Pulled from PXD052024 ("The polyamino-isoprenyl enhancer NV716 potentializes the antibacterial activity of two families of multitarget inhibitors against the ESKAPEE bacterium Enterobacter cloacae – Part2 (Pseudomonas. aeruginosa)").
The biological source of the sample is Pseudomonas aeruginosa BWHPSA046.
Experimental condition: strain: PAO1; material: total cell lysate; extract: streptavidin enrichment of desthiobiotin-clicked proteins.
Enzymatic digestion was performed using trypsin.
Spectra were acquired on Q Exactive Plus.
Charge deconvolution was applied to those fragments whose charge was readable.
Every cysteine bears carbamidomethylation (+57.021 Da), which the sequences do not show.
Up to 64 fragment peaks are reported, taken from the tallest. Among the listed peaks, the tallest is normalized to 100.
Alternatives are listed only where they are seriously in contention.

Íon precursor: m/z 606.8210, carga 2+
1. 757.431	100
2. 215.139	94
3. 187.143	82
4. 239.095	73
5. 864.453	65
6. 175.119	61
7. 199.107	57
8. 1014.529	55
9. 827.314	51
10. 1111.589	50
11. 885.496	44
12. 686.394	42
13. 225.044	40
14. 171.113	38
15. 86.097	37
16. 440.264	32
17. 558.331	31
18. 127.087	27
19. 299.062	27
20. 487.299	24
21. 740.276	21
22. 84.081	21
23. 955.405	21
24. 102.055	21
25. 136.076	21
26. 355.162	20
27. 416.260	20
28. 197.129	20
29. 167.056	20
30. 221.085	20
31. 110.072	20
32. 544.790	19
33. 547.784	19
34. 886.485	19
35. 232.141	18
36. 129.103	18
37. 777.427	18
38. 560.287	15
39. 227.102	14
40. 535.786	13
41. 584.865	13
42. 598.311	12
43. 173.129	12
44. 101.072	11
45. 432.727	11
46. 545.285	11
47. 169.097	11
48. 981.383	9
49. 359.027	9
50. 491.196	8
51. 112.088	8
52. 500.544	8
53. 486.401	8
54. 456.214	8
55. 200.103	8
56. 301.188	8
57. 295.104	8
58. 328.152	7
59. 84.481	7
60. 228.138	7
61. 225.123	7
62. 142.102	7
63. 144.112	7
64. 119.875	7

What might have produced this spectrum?
TPEQAQAALQR (very strong, 99%)

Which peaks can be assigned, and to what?
- 175.119: y(1)
- 416.260: y(3)
- 487.299: y(4)
- 558.331: y(5)
- 686.394: y(6)
- 757.431: y(7)
- 885.496: y(8)
- 1014.529: y(9)
- 1111.589: y(10)
- 199.107: b(2)
- 328.152: b(3)
- 456.214: b(4)
- 547.784: y(10)-NH3(2+)
- 171.113: a(2)
- 598.311: prec-NH3(2+)
- 355.162: int PEQ
- 86.097: immonium L/I
- 101.072: immonium Q
- 102.055: immonium E
- 112.088: immonium R-NH3

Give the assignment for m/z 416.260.
m/z 416.260 is assigned as y(3), that is, the last 3 residues (LQR), charge 1+.

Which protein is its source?
Cyclic di-GMP phosphodiesterase YfgF (yfgF_1, A0A077T313), residues 358 to 368; number of other genes with the same peptide: 3.

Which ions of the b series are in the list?
b2, b3 and b4.

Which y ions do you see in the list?
y1, y3, y4, y5, y6, y7, y8, y9 and y10.